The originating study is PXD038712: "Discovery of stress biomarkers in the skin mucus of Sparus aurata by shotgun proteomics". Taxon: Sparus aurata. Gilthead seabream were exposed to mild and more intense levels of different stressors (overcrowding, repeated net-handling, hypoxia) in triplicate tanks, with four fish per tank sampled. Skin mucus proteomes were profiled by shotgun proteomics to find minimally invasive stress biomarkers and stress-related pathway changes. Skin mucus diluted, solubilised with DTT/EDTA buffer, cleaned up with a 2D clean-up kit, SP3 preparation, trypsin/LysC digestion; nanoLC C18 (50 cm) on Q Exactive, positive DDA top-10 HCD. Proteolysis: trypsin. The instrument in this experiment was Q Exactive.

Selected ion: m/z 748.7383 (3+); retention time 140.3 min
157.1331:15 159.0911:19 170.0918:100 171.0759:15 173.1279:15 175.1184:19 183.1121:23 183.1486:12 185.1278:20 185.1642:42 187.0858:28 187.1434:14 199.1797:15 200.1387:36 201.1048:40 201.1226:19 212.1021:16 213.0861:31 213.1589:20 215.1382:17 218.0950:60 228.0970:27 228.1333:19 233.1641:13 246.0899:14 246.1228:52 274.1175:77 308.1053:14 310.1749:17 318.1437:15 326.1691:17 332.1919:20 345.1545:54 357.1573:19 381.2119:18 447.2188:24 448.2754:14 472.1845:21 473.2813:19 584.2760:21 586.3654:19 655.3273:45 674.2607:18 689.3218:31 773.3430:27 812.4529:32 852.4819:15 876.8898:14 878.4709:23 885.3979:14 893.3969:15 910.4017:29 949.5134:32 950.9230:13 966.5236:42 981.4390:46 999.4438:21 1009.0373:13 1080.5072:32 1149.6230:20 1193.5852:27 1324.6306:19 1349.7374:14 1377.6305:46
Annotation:
175.12: y1
473.28: y4
586.37: y5
878.47: y7
949.51: y8
1149.62: y10
1349.74: y12
1009.04: y19++
228.13: b2
200.14: a2
Rank 1: QVTITGSHASISLAEYLINAR (good, 90%)
PTMs: none | Molecular formula: C98H162N28O32 | Calculated monoisotopic mass: 2243.1910 Da | Mass error: +0.9 ppm | Intensity explained: 13% | Cleavages seen: 8 of 20 | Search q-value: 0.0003 | Observed mass: 2243.193 Da